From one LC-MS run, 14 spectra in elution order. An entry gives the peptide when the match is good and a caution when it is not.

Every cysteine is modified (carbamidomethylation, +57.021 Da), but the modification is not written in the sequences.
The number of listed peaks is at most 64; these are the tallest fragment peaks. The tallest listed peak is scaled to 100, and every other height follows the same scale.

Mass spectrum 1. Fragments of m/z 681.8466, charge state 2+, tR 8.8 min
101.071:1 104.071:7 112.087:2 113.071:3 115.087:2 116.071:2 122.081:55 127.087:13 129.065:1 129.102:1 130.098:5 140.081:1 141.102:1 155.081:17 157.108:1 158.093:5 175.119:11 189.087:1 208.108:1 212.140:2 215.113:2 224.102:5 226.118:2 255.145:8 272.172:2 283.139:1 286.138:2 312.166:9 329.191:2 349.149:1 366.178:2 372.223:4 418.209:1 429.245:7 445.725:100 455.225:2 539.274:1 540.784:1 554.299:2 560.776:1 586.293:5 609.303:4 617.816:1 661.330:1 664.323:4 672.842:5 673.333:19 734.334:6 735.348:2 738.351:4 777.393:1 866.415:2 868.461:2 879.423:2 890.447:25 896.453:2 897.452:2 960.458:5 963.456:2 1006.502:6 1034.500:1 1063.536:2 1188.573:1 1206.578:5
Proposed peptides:
  GPAGERGAP[Oxidation]GPAGPR [70%]
  none of these [30%]
Precursor neutral mass: 1361.679 Da
Peaks accounted for:
- precursor-17^2, 673.33
- b2, 155.08
- a2, 127.09
- y1, 175.12
- y3-17, 312.17
- y2-17, 255.15
- a12, 1006.50
- precursor-18^2, 672.84
- y1-17, 158.09
- immonium R-17, 112.09
- b11, 963.46
- y11-17, 1063.54
- b3, 226.12
- y3, 329.19
- y6, 554.30
- b10, 866.42
- y2, 272.17
- y11^2, 540.78
- y1-18, 157.11
- b12, 1034.50
- b14, 1188.57
- y12-17^2, 560.78
- b4, 283.14
- b3-18, 208.11

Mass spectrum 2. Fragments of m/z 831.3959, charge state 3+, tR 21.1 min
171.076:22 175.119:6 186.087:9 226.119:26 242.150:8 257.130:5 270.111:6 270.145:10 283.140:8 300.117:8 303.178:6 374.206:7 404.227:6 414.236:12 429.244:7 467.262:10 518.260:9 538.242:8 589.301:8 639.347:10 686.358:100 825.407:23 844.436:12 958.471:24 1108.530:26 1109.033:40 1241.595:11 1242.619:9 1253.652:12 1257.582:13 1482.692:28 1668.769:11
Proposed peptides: unknown
Precursor neutral mass: 2491.166 Da

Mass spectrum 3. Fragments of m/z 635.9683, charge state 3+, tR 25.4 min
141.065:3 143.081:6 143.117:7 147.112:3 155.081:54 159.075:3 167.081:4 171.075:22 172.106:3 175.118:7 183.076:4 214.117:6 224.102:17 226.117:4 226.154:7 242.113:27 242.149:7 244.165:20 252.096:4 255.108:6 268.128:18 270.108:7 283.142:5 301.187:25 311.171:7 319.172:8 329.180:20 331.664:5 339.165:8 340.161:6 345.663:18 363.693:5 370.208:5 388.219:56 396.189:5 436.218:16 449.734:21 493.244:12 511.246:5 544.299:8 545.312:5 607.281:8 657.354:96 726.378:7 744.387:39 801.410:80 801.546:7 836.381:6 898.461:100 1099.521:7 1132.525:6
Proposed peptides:
  DGPP[Oxidation]GPAGNTGAPGSP[Oxidation]GVSGPK [30%]
  none of these [70%]
Precursor neutral mass: 1904.883 Da
Peaks accounted for:
- y10, 898.46
- y7, 657.35
- y9, 801.41
- y4, 388.22
- internal GP, 155.08
- y8, 744.39
- a3, 242.11
- y3, 301.19
- internal P[Oxidation]G, 171.08
- y10^2, 449.73
- y2, 244.17
- y7^2, 329.18
- internal GPP[Oxidation], 268.13
- internal PP[Oxidation]GPA, 436.22
- internal P[Oxidation]GPA, 339.17
- y2-18, 226.15
- y8-18, 726.38
- b3, 270.11
- internal PAGN, 340.16
- internal P[Oxidation]G-28, 143.08
- internal P[Oxidation]GPAG, 396.19
- y8-18^2, 363.69
- internal PGSP[Oxidation]GV, 511.25
- internal GPAG, 283.14
- y4-18, 370.21
- b3-18, 252.10
- internal GPA, 226.12
- internal TG, 159.08
- internal TG-18, 141.07
- y1, 147.11

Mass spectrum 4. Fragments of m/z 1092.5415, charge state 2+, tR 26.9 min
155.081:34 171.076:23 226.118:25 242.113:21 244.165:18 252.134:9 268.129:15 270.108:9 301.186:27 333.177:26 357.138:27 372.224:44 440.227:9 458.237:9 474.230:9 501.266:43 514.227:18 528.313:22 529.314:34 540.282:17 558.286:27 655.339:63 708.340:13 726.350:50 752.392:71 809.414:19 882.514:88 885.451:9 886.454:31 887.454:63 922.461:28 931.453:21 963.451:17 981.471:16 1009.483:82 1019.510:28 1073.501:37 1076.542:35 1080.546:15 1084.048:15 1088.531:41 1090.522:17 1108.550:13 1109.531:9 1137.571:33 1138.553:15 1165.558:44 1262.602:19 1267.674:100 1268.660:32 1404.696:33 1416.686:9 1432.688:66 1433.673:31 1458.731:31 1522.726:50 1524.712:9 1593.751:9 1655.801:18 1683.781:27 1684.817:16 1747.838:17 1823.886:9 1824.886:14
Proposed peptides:
  GETGPAGRPGEVGPP[Oxidation]GPPGPAGEK [40%]
  none of these [60%]
Precursor neutral mass: 2183.068 Da
Peaks accounted for:
- b11, 1009.48
- y8, 752.39
- b16, 1432.69
- y7, 655.34
- b8, 726.35
- b13, 1165.56
- y5, 501.27
- y12, 1076.54
- y16, 1458.73
- y10, 922.46
- y11, 1019.51
- b19, 1683.78
- y6, 558.29
- y3, 333.18
- internal GPA, 226.12
- b14, 1262.60
- y9, 809.41
- a19, 1655.80
- y6-18, 540.28
- b12-18, 1090.52
- a11, 981.47
- internal GPP[Oxidation], 268.13
- a12, 1080.55
- b8-18, 708.34
- b12, 1108.55
- internal GPP, 252.13
- b3-18, 270.11
- internal RPGE, 440.23

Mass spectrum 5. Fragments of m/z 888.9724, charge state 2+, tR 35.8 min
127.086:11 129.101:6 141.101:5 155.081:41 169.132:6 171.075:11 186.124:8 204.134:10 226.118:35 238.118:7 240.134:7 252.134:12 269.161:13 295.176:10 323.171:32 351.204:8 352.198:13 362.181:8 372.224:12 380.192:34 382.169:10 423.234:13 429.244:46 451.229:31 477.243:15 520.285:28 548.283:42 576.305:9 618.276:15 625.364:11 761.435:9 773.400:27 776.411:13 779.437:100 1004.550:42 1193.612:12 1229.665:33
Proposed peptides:
  PAGPPGAPGAPGAPGPVGPAGK [90%]
Elemental formula: C80H125N23O23 | Precursor mass error: -0.9 ppm | Protein's organism: Homo sapiens | Precursor neutral mass: 1775.930 Da
Peaks accounted for:
- y9, 779.44
- y5, 429.24
- b7, 548.28
- y12, 1004.55
- internal GP, 155.08
- b3, 226.12
- internal PGAPG, 380.19
- y15, 1229.67
- b4, 323.17
- internal PGAPGA, 451.23
- a7, 520.29
- b10, 773.40
- b6, 477.24
- y19^2, 776.41
- y4, 372.22
- internal GPP, 252.13
- y7, 625.36
- internal GP-28, 127.09
- a4, 295.18
- y2, 204.13
- internal PGPV, 351.20
- y2-18, 186.12
- y1-18, 129.10
- a2, 141.10

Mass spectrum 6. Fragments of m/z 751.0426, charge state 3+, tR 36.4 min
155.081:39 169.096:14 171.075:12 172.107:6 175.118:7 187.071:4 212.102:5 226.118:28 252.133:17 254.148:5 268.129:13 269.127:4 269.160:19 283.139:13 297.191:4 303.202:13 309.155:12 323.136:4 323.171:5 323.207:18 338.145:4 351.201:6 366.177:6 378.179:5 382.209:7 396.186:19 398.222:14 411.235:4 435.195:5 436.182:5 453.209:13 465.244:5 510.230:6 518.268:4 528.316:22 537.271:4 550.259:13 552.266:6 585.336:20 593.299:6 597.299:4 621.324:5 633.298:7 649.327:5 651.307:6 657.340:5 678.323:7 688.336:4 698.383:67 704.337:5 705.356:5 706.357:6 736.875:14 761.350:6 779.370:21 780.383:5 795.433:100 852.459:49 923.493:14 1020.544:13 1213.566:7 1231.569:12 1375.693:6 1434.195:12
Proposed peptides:
  GEGGPPGVAGPPGGSGPAGPP[Oxidation]GPQGVK [40%]
  none of these [60%]
Precursor neutral mass: 2250.106 Da
Peaks accounted for:
- y8, 795.43
- y7, 698.38
- y9, 852.46
- internal GP, 155.08
- internal PQ, 226.12
- y5, 528.32
- b10, 779.37
- y6, 585.34
- internal P[Oxidation]GPQ, 396.19
- internal GPP, 252.13
- y17^2, 736.88
- y8^2, 398.22
- y10, 923.49
- internal PA, 169.10
- internal P[Oxidation]GPQG, 453.21
- internal PP[Oxidation]GPQG, 550.26
- internal GPQ, 283.14
- y11, 1020.54
- y3, 303.20
- internal GPP[Oxidation], 268.13
- internal GGPP, 309.16
- b16, 1231.57
- internal P[Oxidation]G, 171.08
- b8-18, 633.30
- internal PQGV, 382.21
- b16-18, 1213.57
- internal PPGV, 351.20
- b8, 651.31
- b10-18, 761.35
- y16, 1375.69
- internal AGPP, 323.17
- b9-18, 704.34
- internal GGP, 212.10
- internal PGV, 254.15
- b2, 187.07

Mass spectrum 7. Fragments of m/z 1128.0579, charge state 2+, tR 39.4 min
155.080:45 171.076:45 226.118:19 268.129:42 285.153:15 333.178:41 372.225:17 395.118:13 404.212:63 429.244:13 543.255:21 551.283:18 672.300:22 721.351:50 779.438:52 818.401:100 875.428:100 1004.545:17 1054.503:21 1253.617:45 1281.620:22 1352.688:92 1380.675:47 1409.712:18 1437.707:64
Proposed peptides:
  GDQGPVGRTGEVGAVGPP[Oxidation]GFAGEK [40%]
  none of these [60%]
Precursor neutral mass: 2254.101 Da
Peaks accounted for:
- y8, 818.40
- y9, 875.43
- a15, 1352.69
- b16, 1437.71
- y4, 404.21
- y7, 721.35
- b15, 1380.68
- internal GP, 155.08
- a14, 1253.62
- internal P[Oxidation]G, 171.08
- internal GPP[Oxidation], 268.13
- y3, 333.18
- b14, 1281.62
- internal PP[Oxidation]GFAG, 543.26
- b11, 1054.50
- y5, 551.28
- a16, 1409.71

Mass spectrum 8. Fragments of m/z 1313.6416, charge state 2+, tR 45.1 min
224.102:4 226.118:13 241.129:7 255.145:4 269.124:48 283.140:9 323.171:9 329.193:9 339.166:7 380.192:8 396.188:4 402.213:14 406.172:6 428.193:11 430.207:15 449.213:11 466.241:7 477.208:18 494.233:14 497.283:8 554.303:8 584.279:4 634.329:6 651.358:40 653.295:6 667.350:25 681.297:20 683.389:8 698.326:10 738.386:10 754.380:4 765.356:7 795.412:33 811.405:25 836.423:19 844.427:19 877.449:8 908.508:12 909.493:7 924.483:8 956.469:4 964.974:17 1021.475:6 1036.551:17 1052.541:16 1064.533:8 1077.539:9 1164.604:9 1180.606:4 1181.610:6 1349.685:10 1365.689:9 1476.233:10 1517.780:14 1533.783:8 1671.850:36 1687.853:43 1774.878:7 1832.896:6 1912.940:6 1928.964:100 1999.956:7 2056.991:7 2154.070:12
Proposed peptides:
  GFPGNPGAPGSP[Oxidation]GPAGQQGAIGSPGPAGPR [65%]
  none of these [35%]
Precursor neutral mass: 2625.269 Da
Peaks accounted for:
- y22, 1928.96
- internal PGN, 269.12
- y19, 1687.85
- y7, 651.36
- y9, 795.41
- b8-17, 681.30
- y19^2, 844.43
- y12, 1036.55
- y22^2, 964.97
- y17, 1517.78
- internal PGNPGA, 494.23
- internal PGA, 226.12
- y25, 2154.07
- y15, 1349.69
- y8, 738.39
- b8, 698.33
- internal PGAP, 323.17
- y3, 329.19
- internal GAPG, 283.14
- y25^2, 1077.54
- y13, 1164.60
- y5, 497.28
- y6, 554.30
- internal PGAPG, 380.19
- internal P[Oxidation]GPA, 339.17
- y20, 1774.88
- y24, 2056.99
- y7-17, 634.33
- internal P[Oxidation]GPAG, 396.19
- y2-17, 255.15
- y22-17^2, 956.47

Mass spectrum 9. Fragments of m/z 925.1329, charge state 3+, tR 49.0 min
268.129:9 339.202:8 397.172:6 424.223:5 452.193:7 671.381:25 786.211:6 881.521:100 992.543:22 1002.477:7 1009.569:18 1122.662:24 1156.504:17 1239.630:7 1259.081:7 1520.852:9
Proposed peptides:
  GEAGHP[Oxidation]GPP[Oxidation]GPP[Oxidation]GPP[Oxidation]GEVIQPLPIQASR [30%]
  none of these [70%]
Precursor neutral mass: 2772.377 Da
Peaks accounted for:
- y8, 881.52
- y6, 671.38
- y10, 1122.66
- y9-17, 992.54
- y9, 1009.57
- b13, 1156.50
- y14, 1520.85
- internal P[Oxidation]GP, 268.13
- internal IQP, 339.20
- b5, 452.19
- internal PP[Oxidation]GE, 397.17

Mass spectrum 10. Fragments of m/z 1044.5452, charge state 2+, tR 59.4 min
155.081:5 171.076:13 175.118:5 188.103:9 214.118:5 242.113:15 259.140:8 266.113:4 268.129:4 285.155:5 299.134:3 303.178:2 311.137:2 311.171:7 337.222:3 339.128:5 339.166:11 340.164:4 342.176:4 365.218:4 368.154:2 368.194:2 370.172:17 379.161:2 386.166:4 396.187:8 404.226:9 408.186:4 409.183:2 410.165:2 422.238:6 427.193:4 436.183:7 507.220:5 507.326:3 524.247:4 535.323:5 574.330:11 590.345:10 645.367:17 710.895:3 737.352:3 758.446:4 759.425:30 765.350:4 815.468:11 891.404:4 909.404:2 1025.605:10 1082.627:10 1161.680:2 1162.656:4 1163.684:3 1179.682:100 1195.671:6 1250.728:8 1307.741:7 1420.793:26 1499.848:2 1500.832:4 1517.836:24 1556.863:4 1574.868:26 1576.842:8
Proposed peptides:
  GSP[Oxidation]GAQGPP[Oxidation]GAPGPLGIAGITGAR [50%]
  none of these [50%]
Precursor neutral mass: 2087.076 Da
Peaks accounted for:
- y13, 1179.68
- y17^2, 759.43
- y18, 1574.87
- y16, 1420.79
- y17, 1517.84
- y7, 645.37
- internal P[Oxidation]GAQ, 370.17
- internal P[Oxidation]GA, 242.11
- internal P[Oxidation]G, 171.08
- y6, 574.33
- internal PP[Oxidation]GA, 339.17
- y9, 815.47
- y12, 1082.63
- y11, 1025.61
- y13^2, 590.35
- y4, 404.23
- internal QGPP[Oxidation], 396.19
- y14, 1250.73
- y15, 1307.74
- internal PGPLG, 422.24
- internal PGPLGI, 535.32
- internal GP, 155.08
- y1, 175.12
- b11-18, 891.40
- b5, 386.17
- internal P[Oxidation]GAQG, 427.19
- internal GPP[Oxidation], 268.13
- y17-17, 1500.83
- y13-17, 1162.66
- y18-18, 1556.86
- internal P[Oxidation]GAQGP, 524.25
- y8, 758.45
- internal PGPL, 365.22
- y16^2, 710.90
- y3, 303.18
- b11, 909.40
- b5-18, 368.15
- y17-18, 1499.85
- y13-18, 1161.68

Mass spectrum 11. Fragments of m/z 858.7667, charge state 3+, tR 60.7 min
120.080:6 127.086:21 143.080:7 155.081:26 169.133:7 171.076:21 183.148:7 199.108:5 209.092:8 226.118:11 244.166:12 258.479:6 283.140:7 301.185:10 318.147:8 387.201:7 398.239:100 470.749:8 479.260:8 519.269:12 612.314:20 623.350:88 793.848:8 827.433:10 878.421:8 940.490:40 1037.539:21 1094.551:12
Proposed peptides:
  MKMPTFSTP[Oxidation]GAKGEGPDVHMTLPK picked at isotope +1 [45%]
  M[Oxidation]KMPTFSTPGAKGEGPDVHMTLPK picked at isotope +1 [5%]
  MKM[Oxidation]PTFSTPGAKGEGPDVHMTLPK picked at isotope +1 [5%]
  none of these [45%]
Precursor neutral mass: 2573.278 Da (M+1 peak)
Peaks accounted for, taking the likeliest candidate:
- y8, 940.49
- y9, 1037.54
- y11^2, 612.31
- y10, 1094.55
- y2, 244.17
- y9^2, 519.27
- y8^2, 470.75
- immonium F, 120.08

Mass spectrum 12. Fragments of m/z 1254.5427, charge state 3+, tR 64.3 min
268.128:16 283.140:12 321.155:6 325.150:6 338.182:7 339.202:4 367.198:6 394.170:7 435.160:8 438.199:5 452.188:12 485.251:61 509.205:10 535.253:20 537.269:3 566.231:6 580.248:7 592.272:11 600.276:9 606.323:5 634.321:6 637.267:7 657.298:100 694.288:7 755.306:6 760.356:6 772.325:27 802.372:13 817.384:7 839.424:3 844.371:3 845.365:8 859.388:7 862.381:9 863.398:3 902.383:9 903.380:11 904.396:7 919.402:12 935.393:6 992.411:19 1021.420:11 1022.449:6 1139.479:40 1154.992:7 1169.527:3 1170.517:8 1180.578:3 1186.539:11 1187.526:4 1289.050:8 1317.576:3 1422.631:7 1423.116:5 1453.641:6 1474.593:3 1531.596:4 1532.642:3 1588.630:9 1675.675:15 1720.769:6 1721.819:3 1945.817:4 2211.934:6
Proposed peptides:
  GP[Oxidation]QGH[Oxidation]QGPAGP[Oxidation]PGP[Oxidation]PGPP[Oxidation]GPP[Oxidation]GVSGGGYDFGYDGDFYR [35%]
  none of these [65%]
Precursor neutral mass: 3760.606 Da
Peaks accounted for:
- y5, 657.30
- y3, 485.25
- y9, 1139.48
- y6, 772.33
- internal P[Oxidation]PGP[Oxidation]PG, 535.25
- y8, 992.41
- internal GP[Oxidation]P, 268.13
- y15, 1675.68
- b10, 919.40
- internal P[Oxidation]QGH[Oxidation], 452.19
- internal QGP, 283.14
- y19^2, 1021.42
- b5, 509.21
- y4, 600.28
- y14, 1588.63
- b10-17, 902.38
- b9, 862.38
- y22^2, 1154.99
- b7, 694.29
- b6, 637.27
- y2, 338.18
- internal P[Oxidation]QGH[Oxidation]Q, 580.25
- internal GP[Oxidation]PG, 325.15
- y6-17, 755.31
- y21, 2211.93
- b16, 1453.64
- y2-17, 321.16
- internal PP[Oxidation]GV, 367.20
- b19, 1720.77
- y7, 935.39
- internal P[Oxidation]GPP[Oxidation]G, 438.20
- y13, 1531.60
- b9-18, 844.37
- y12, 1474.59
- internal P[Oxidation]GPP[Oxidation]GV, 537.27

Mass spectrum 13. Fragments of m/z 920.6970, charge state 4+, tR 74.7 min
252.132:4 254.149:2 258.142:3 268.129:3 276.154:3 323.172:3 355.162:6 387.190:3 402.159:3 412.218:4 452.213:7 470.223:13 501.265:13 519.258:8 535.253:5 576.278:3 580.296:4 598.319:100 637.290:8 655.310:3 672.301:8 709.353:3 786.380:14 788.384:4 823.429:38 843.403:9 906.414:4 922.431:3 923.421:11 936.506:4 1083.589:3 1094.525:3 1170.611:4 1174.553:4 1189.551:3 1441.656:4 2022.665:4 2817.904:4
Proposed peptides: no reliable match
Precursor neutral mass: 3678.759 Da

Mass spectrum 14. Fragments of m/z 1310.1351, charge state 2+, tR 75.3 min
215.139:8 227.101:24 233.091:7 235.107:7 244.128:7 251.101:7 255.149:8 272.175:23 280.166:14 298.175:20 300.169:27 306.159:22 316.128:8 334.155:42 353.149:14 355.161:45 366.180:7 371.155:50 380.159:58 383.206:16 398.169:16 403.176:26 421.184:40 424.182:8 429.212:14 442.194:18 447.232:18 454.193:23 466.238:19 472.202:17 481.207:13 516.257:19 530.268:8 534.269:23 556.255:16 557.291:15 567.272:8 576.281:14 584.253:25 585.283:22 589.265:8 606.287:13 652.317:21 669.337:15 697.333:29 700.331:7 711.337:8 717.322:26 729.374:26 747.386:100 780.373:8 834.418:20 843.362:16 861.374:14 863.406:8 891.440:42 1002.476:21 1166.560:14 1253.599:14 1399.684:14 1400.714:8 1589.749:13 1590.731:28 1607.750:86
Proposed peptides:
  YSFWLTTIPEQSFQGSP[Oxidation]SADTLK [35%]
  none of these [65%]
Precursor neutral mass: 2618.256 Da
Peaks accounted for:
- y7, 747.39
- y15, 1607.75
- b3-18, 380.16
- internal PEQ, 355.16
- y9, 891.44
- internal SFW, 421.18
- b5, 697.33
- y15-17, 1590.73
- internal PEQSFQ, 717.32
- internal SFW-18, 403.18
- y7-18, 729.37
- b4, 584.25
- internal SFWL, 534.27
- y10-17, 1002.48
- y8, 834.42
- internal PEQS, 442.19
- b3, 398.17
- a4, 556.26
- a5, 669.34
- y12, 1253.60
- y11, 1166.56
- y15-18, 1589.75
- b6-18, 780.37
- b2, 251.10
- b2-18, 233.09

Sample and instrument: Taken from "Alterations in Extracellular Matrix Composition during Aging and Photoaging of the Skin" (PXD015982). The sample analysed here came from Homo sapiens. Sample details: material: skin, forearm (sun-exposed); extract: insoluble ECM fraction (CNBr digest). Digestion protease: trypsin. Tandem mass spectra were obtained on LTQ Orbitrap Velos.